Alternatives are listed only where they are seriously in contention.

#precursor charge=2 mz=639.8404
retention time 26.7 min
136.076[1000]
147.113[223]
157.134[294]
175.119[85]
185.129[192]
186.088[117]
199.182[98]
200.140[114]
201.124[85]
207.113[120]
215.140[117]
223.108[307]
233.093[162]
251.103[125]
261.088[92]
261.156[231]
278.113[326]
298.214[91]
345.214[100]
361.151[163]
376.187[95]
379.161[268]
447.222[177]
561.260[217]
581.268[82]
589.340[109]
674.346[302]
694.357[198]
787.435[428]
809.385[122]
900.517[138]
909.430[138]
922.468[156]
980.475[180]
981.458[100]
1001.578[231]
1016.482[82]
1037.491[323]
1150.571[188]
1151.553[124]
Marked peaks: 136.076: immonium Y | 147.113: y1 | 186.088: internal NA | 215.140: internal TL | 261.088: b2-NH3 | 261.156: y2 | 278.113: b2 | 361.151: b3-H2O | 376.187: y3 | 379.161: b3 | 447.222: y4 | 561.260: y5 | 674.346: y6 | 787.435: y7 | 900.517: y8 | 1001.578: y9
Ranked matches:
- YNTLLLNADNK, probability 0.99
Modified residues: none
Chemical formula: C56H91N15O19
Precursor error: +3.7 ppm
Share of listed intensity explained: 54%
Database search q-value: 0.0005

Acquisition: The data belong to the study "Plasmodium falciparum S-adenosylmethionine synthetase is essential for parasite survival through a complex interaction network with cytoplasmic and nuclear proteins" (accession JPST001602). The sample: organism: Plasmodium falciparum; strain: NF54; extract: streptavidin pull-down of biotinylated proteins; method: nanoLC-MS/MS Orbitrap Exploris 480 DDA positive mode. The proteins had been digested by trypsin. Fragmentation by HCD.